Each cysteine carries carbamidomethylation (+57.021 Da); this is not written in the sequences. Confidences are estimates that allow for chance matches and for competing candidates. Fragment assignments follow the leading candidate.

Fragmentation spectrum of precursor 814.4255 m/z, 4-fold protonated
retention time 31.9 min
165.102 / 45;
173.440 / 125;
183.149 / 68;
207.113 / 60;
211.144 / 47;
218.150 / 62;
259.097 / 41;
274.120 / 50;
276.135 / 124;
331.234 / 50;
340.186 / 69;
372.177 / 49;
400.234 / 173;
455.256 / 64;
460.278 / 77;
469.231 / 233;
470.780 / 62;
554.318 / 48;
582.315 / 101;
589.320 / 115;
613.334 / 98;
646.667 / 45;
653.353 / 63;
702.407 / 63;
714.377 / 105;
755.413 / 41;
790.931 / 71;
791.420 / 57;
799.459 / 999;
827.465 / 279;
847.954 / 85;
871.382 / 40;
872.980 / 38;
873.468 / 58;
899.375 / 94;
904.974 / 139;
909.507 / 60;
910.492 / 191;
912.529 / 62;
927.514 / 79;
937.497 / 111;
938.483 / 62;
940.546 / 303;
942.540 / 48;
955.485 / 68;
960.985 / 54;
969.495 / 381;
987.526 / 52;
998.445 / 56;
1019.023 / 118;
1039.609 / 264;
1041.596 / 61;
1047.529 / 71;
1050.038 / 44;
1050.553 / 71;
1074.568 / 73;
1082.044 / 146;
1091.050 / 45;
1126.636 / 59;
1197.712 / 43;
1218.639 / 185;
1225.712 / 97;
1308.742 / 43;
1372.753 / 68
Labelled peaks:
218.150	y2 +AK
331.234	y3 +I
460.278	y4 +E
589.320	y5 +E
702.407	y6 +I
799.459	y7 +P
400.234	y7(2+)
927.514	y8 +Q
1074.568	y9 +F
1218.639	y11 +GS
613.334	b5
714.377	b6 +T
827.465	b7 +I
940.546	b8 +L
470.780	b8(2+)
1039.609	b9 +V
1126.636	b10 +S
1225.712	b11 +V
1372.753	b12 +M(+15.99)
755.413	b13(2+) +H
790.931	b14(2+) +A
847.954	b15(2+) +N
904.974	b16(2+) +N
969.495	b17(2+) +E
646.667	b17(3+)
1019.023	b18(2+) +V
1047.529	b19(2+) +G
1091.050	b20(2+) +S
909.507	y8-H2O
910.492	y8-NH3
455.256	y8-H2O(2+)
960.985	b17-NH3(2+)
1082.044	b20-H2O(2+)
183.149	internal PI-CO
211.144	internal PI
276.135	internal FQ
340.186	internal PIE
372.177	internal IEE
469.231	internal PIEE
582.315	internal PIEEI
653.353	internal PIEEIA
Putative IDs:
- VLREDTILVSVM(+15.99)HANNEVGSFQPIEEIAK | 0.99
PTMs: oxidation on M12 | Calculated mass: 3253.6653 Da | Precursor mass error: +2.3 ppm | Matched intensity: 80% | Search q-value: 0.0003 | Organism: Fusobacterium nucleatum | Measured neutral mass: 3253.673 Da

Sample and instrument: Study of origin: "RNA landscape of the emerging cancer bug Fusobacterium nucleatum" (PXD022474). Sample source (organism): Fusobacterium nucleatum subsp. nucleatum ATCC 23726. Sample conditions: strain: ATCC 23726. Digestion was done with trypsin. Measured on Orbitrap Fusion (HCD).